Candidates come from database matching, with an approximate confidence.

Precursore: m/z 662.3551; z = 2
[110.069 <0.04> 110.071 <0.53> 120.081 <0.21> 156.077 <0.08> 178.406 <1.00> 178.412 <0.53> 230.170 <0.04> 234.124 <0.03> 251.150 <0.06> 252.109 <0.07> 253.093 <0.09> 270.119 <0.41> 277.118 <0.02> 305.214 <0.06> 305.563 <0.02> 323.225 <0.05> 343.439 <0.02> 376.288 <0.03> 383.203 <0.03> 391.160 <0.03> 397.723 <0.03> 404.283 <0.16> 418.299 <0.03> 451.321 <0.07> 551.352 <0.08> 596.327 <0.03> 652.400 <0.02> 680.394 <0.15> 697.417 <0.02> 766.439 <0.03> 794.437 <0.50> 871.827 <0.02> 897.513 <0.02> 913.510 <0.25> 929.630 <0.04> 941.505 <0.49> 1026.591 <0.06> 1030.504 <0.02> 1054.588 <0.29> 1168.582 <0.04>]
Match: [+304.2071]-FFVENLNH
P(correct): 30%
Alternatives: n/a
What each peak is: 156.08 = y1 +H | 270.12 = y2 +N | 383.20 = y3 +L | 941.51 = b5 | 1054.59 = b6 +L | 252.11 = y2-H2O | 253.09 = y2-NH3 | 913.51 = a5 | 1026.59 = a6 | 110.07 = imm(H) | 120.08 = imm(F) | 305.21 = tag ion

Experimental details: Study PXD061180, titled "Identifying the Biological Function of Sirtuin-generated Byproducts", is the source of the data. Sample source (organism): Homo sapiens. Proteolysis: trypsin. Precursors were fragmented using HCD; instrument: Orbitrap Fusion Lumos.